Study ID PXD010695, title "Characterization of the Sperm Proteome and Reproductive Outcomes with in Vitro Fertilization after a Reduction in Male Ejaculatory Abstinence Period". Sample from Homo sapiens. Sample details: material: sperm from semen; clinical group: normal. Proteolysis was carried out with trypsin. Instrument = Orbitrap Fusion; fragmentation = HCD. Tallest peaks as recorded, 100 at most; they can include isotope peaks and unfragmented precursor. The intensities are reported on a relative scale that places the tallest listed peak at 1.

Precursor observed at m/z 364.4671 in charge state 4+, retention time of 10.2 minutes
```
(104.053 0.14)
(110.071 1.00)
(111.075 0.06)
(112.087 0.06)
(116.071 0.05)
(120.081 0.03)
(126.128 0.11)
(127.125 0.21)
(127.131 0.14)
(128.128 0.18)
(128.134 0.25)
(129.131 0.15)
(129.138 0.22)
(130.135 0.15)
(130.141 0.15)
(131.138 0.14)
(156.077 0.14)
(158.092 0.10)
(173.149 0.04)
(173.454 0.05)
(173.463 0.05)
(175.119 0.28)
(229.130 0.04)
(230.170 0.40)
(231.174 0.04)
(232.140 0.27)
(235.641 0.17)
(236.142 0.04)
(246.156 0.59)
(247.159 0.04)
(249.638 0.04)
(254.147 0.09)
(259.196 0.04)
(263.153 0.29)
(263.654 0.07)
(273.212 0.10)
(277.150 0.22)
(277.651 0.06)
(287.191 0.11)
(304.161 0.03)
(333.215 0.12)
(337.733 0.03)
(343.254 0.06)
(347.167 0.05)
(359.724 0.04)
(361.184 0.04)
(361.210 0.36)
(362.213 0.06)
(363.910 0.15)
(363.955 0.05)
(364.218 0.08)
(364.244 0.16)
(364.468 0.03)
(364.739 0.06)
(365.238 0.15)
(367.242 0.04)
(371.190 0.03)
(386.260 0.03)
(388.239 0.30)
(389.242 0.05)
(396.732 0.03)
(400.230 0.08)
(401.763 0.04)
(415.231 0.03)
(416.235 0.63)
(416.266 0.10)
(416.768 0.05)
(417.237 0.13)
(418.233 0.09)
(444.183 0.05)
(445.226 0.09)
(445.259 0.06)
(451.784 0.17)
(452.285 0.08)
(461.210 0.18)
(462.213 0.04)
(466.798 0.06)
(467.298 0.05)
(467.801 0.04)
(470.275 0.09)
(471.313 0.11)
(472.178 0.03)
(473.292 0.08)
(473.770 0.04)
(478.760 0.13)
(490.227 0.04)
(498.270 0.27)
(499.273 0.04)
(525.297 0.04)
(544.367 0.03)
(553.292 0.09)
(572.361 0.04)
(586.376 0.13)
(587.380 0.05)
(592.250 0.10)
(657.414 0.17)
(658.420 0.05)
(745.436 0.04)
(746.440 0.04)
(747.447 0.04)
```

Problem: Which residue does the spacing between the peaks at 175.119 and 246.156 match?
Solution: Gap of 71.037 observed, consistent with residue mass 71.037 for alanine (A).

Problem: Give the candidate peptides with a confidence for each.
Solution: [TMT6plex]-GEHALK[TMT6plex]DAR
Chance of being right: 99%

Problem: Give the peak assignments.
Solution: 110.071: Imm-H, 111.075: Imm-H M+1, 112.087: Imm-R-NH3, 126.128: reporter ion, 127.125: reporter ion, 127.131: reporter ion, 128.128: reporter ion, 128.134: reporter ion, 129.131: reporter ion, 129.138: reporter ion, 130.135: reporter ion, 130.141: reporter ion, 131.138: reporter ion, 158.092: y1-NH3, 175.119: y1, 229.130: y2-NH3, 230.170: tag ion, 231.174: tag ion M+1, 246.156: y2, 247.159: y2 M+1, 259.196: a1, 277.150: b3^2, 277.651: b3^2 M+1, 287.191: b1, 359.724: y4^2, 361.184: y3, 364.468: prec^4, 388.239: a2, 389.242: a2 M+1, 416.235: b2, 416.266: y5^2, 416.768: y5^2 M+1, 417.237: b2 M+1, 451.784: y6^2, 452.285: y6^2 M+1, 473.292: K[TMT6plex]D internal, 525.297: a3, 553.292: b3, 586.376: LK[TMT6plex]D internal, 587.380: LK[TMT6plex]D internal M+1, 657.414: ALK[TMT6plex]D internal, 658.420: ALK[TMT6plex]D internal M+1

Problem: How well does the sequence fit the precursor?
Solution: Calculated m/z 364.4675 implies an error of -1.0 ppm.

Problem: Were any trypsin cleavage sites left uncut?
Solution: Total missed: 1 (after K6).